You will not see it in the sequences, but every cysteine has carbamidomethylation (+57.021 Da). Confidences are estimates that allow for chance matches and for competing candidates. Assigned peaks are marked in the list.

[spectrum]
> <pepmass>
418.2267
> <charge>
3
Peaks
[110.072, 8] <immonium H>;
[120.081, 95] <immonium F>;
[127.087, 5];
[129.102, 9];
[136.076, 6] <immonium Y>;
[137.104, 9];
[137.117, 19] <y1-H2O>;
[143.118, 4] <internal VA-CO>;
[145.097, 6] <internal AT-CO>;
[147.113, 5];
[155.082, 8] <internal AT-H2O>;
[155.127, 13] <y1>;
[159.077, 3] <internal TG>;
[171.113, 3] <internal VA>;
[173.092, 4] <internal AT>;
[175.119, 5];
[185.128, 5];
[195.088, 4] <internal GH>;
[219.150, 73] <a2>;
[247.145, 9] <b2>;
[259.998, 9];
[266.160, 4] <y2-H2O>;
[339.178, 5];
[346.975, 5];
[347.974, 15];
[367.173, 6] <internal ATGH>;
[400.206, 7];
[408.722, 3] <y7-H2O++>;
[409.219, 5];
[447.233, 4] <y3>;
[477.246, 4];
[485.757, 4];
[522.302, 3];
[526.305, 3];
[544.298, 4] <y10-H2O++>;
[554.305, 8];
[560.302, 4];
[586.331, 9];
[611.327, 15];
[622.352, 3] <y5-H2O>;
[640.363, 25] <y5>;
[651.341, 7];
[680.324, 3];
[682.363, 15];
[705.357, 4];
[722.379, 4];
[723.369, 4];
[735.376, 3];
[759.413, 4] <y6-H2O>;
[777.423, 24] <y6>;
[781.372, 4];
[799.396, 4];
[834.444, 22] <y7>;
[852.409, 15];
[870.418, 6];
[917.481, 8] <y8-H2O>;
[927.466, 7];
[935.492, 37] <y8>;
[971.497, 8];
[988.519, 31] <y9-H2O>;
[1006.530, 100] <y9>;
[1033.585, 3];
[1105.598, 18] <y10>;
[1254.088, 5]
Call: FVATGHGK[Label:13C(6)15N(2)]YEK[Label:13C(6)15N(2)] (near certain, 99%)
PTMs: a heavy SILAC label on K8 and a heavy SILAC label on K11; Calculated monoisotopic mass: 1251.6583 Da; Share of listed intensity explained: 71%; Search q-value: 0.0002; Neutral mass: 1251.658 Da; Residues whose order the peaks leave open: G7-K8, Y9-E10

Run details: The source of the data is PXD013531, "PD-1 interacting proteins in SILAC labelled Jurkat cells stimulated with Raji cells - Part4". Sample from Homo sapiens. Experimental condition: strain: Jurkat T cells with heavy-labelled Raji B cells; material: PD-1-OST affinity-purified complexes from cell lysate; extract: Strep-Tactin affinity purification. Digestion of the proteins employed trypsin. What were the spectra measured on? Orbitrap Fusion Lumos. Fragments with a clear isotope pattern were recalculated as singly charged ions.